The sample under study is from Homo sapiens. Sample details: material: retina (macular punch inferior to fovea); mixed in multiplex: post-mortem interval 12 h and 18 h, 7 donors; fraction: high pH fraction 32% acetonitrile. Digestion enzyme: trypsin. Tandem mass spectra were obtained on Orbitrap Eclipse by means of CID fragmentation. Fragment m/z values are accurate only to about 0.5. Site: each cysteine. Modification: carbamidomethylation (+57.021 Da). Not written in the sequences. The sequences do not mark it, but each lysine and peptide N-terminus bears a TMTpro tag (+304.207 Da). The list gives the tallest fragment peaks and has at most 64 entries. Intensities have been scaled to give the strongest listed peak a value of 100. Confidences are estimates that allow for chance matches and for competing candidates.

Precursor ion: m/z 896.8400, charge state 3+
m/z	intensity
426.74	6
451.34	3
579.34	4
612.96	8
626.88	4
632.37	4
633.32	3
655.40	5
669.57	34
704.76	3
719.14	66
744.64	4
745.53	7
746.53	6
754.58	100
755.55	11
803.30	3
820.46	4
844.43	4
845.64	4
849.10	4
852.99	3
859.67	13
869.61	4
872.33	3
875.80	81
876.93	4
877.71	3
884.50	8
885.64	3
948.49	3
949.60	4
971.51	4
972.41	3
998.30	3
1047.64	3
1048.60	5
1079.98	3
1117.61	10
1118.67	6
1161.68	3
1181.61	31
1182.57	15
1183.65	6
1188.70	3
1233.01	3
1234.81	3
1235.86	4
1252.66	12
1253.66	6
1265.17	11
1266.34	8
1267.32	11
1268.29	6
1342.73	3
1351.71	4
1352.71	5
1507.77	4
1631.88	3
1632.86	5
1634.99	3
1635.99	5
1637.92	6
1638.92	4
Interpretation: KDEWGLVAPISPGPLTPM(ox)R
Estimated confidence: 0.99
Not ruled out: n/a
Modified residues: oxidation on M18
Chemical formula: C110[13C]14H200N26[15N]4O33S
Theoretical neutral mass: 2687.4966 Da
Mass error: +0.6 ppm
Intensity explained: 51%
Cleavages seen: 6 of 18
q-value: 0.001
Source protein: Microtubule-associated protein 2 (MAP2, P11137)
Position in protein: 275-293
Protein's organism: Homo sapiens
Measured neutral mass: 2687.498 Da
Interpreted peaks: 612.96 b5++, 626.88 y12++, 669.57 b6++, 719.14 b7++, 754.58 b8++, 859.67 b10++, 884.50 y8, 885.64 y8 isotope, 971.51 y9, 972.41 y9 isotope, 1181.61 y11, 1182.57 y11 isotope, 1252.66 y12, 1253.66 y12 isotope, 1351.71 y13, 1507.77 b8